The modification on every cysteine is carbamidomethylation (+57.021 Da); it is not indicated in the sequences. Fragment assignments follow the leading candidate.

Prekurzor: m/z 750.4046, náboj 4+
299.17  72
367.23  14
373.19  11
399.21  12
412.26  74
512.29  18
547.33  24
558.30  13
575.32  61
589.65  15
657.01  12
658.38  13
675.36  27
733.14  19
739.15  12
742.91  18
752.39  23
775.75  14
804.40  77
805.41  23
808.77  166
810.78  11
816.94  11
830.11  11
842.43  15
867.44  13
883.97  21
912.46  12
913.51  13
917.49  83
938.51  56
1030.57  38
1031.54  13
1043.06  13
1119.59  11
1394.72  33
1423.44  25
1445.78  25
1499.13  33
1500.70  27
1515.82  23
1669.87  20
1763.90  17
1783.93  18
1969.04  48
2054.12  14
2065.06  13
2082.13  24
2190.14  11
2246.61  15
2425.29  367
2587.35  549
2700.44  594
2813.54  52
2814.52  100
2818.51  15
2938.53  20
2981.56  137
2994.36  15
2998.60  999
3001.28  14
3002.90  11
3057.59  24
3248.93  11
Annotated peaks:
399.21,y3 +SHR
512.29,y4 +I
675.36,y5 +Y
804.40,y6 +E
917.49,y7 +L
1030.57,y8 +I
658.38,y10^2 +AK[+86.0368]
1515.82,y12 +AE
883.97,y14^2 +HN
589.65,y14^3
808.77,y21^3
2587.35,y22 +Y
2700.44,y23 +I
2813.54,y24 +I
938.51,y24^3
299.17,b3 +ANI
412.26,b4 +I
575.32,b5 +Y
1119.59,b11
842.43,b16^2
1969.04,b18 +AK[+86.0368]
657.01,b18^3
2082.13,b19 +I
558.30,b5-17
2065.06,b19-17
547.33,a5
2054.12,a19
2998.60,prec
367.23,int. GPVI
2814.52,y24 iso1
Leading candidate: ANIIYPGHGPVIHNAEAK[+86.0368]ILEYISHR [strong, 90%]
PTMs: hydroxyisobutyrylation on K18; Calculated mass: 2997.5825 Da; Intensity explained: 75%; Backbone bonds with an ion: 14 of 25; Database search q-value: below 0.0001; Protein: Endoribonuclease LACTB2 (Lactb2, Q99KR3); Residues: 192-217; Protein's organism: Mus musculus; Neutral mass: 2997.589 Da

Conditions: The sample analysed here came from Mus musculus. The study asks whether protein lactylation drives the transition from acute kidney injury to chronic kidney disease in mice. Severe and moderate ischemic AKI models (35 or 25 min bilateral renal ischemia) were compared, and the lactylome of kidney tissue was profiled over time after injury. The sample: material: kidney. Digestion was done with trypsin. Spectra from timsTOF Pro. Peaks come from MaxQuant's processed lists, in which most multiply charged fragments are given as 1+.